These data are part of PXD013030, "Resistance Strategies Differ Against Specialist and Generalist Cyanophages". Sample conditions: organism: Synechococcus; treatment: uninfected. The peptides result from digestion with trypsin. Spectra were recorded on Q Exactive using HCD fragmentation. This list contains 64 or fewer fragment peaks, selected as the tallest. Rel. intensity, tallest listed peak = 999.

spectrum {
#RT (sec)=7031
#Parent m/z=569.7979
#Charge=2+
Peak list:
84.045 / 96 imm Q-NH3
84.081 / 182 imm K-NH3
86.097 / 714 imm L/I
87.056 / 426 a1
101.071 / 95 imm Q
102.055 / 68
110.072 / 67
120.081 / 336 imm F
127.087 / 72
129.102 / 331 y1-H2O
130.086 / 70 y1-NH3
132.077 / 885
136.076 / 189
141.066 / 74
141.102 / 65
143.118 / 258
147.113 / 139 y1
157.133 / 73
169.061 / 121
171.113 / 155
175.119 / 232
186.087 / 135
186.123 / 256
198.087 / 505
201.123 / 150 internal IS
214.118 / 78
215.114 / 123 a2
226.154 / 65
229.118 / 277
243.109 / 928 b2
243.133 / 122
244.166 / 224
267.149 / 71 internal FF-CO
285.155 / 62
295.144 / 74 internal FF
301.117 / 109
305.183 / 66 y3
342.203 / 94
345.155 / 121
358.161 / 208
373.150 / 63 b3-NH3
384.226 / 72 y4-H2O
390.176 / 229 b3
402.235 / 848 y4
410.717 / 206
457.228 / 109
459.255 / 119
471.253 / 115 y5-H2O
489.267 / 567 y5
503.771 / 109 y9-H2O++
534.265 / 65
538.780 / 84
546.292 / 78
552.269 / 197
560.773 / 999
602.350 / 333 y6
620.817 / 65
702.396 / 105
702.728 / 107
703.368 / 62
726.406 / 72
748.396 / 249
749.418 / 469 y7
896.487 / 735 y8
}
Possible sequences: {"(cam)-GQFFISPGTK": 0.70}